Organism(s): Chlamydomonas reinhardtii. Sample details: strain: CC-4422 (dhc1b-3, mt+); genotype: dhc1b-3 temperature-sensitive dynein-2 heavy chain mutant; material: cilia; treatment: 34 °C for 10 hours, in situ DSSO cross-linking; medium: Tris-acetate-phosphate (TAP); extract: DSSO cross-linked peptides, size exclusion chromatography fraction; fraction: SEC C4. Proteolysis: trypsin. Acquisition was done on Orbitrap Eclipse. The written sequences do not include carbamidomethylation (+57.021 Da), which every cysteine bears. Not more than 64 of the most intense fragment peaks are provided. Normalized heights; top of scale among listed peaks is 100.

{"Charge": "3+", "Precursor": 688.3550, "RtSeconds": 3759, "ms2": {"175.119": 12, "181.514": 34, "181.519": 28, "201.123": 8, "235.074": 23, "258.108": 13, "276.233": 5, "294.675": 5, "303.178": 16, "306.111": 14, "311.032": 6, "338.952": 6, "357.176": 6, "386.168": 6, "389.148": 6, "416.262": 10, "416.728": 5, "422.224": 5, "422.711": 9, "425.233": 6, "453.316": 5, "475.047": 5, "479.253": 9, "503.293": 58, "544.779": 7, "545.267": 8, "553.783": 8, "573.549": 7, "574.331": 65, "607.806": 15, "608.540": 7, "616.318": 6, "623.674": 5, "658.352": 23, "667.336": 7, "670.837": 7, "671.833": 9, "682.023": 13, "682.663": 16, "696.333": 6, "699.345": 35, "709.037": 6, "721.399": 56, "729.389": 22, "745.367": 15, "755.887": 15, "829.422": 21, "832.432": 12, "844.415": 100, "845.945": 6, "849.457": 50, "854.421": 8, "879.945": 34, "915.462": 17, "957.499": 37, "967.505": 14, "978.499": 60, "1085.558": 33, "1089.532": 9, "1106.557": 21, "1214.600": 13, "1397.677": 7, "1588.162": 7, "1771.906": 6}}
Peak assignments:
175.119	y1 +R
303.178	y2 +Q
416.262	y3 +L
503.293	y4 +S
574.331	y5 +A
721.399	y6 +F
849.457	y7 +Q
425.233	y7²⁺
978.499	y8 +E
1106.557	y9 +Q
553.783	y9²⁺
545.267	b5
658.352	b6 +L
729.389	b7 +A
844.415	b8 +D
422.711	b8²⁺
957.499	b9 +L
479.253	b9²⁺
1085.558	b10 +Q
1214.600	b11 +E
607.806	b11²⁺
671.833	b12²⁺ +Q
745.367	b13²⁺ +F
832.432	y7-NH3
1089.532	y9-NH3
544.779	y9-H2O²⁺
201.123	internal SL
258.108	internal QE
357.176	internal DLQ
386.168	internal QEQ
Peptide call: SRDVSLADLQEQFASLQR, very high
Mods: none | Precursor error: -0.6 ppm | Bonds covered: 13 of 17 | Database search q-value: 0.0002 | Organism: Chlamydomonas reinhardtii | Order taken from the database: S1-S5